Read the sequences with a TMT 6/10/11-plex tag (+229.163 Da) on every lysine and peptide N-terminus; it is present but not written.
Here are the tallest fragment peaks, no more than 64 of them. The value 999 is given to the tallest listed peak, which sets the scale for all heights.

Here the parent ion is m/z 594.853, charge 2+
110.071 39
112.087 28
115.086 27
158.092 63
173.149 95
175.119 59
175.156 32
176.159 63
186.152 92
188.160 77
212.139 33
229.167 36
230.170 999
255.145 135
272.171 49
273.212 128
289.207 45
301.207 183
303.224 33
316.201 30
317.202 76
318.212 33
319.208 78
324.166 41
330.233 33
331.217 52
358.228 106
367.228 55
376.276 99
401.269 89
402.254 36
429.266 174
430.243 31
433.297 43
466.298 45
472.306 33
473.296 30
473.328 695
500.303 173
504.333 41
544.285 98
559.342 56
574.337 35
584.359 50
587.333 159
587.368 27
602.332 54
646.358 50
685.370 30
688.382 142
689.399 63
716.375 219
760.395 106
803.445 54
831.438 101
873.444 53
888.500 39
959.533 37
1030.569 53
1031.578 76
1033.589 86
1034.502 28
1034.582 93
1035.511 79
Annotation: {"230.170": "intact tag", "473.328": "y2", "716.375": "b6", "301.207": "b1", "429.266": "b3", "500.303": "b4", "587.333": "b5", "688.382": "a6", "273.212": "a1", "358.228": "b2", "376.276": "y1", "401.269": "a3", "689.399": "y4", "559.342": "a5", "584.359": "y3-H2O", "888.500": "y7", "472.306": "a4", "330.233": "a2"}
Likeliest peptide: AGAASEPK [0.99]
PTMs: only the fixed ones | Cleavages seen: 7 of 7 | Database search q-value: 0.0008 | Order not shown by the fragments: none

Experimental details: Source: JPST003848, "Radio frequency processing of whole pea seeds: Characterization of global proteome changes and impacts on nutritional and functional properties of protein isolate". The sample is from Lathyrus oleraceus subsp. oleraceus. Recorded for this sample: material: seed protein isolate. The protease used was trypsin. MS/MS on Q Exactive, fragmentation by HCD.